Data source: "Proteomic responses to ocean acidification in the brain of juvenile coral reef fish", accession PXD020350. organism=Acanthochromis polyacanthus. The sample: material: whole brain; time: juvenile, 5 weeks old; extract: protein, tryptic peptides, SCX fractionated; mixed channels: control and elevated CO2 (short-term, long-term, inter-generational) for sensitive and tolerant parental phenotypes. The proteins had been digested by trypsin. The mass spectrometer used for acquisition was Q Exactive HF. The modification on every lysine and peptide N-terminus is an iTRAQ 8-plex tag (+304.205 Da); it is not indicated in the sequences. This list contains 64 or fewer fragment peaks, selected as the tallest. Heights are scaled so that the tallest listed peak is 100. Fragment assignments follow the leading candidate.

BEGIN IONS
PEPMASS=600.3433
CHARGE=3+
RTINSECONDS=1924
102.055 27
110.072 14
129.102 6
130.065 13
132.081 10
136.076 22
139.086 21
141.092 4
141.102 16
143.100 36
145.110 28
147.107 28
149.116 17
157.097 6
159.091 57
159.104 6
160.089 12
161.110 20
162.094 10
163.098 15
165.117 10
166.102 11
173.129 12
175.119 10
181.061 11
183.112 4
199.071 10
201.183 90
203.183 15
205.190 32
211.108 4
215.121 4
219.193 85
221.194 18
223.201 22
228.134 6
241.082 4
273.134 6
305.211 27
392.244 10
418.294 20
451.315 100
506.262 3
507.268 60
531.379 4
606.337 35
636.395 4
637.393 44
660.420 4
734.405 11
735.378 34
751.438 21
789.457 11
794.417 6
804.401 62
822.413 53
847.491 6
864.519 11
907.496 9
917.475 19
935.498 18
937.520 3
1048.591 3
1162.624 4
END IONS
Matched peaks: y1 +K (451.315), y2 +W (637.393), y3 +N (751.438), y4 +L (864.519), b1 +S (392.244), b2 +D (507.268), b3 +V (606.337), b4 +E (735.378), b5 +S (822.413), b6 +I (935.498), b7 +L (1048.591), b8 +N (1162.624), y3-NH3 (734.405), y4-NH3 (847.491), b5-H2O (804.401), b6-H2O (917.475), a5 (794.417), a6 (907.496), internal LN (228.134), imm(E) (102.055), imm(W) (159.091), cleaved tag (305.211)
Best match: SDVESILNWK
Confidence: very high, 99%
Modified residues: only the fixed ones
Calculated monoisotopic mass: 1798.0086 Da
Share of listed intensity explained: 48%
Cleavages seen: 9 of 9
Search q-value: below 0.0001
Protein's organism: Acanthochromis polyacanthus
Observed mass: 1798.008 Da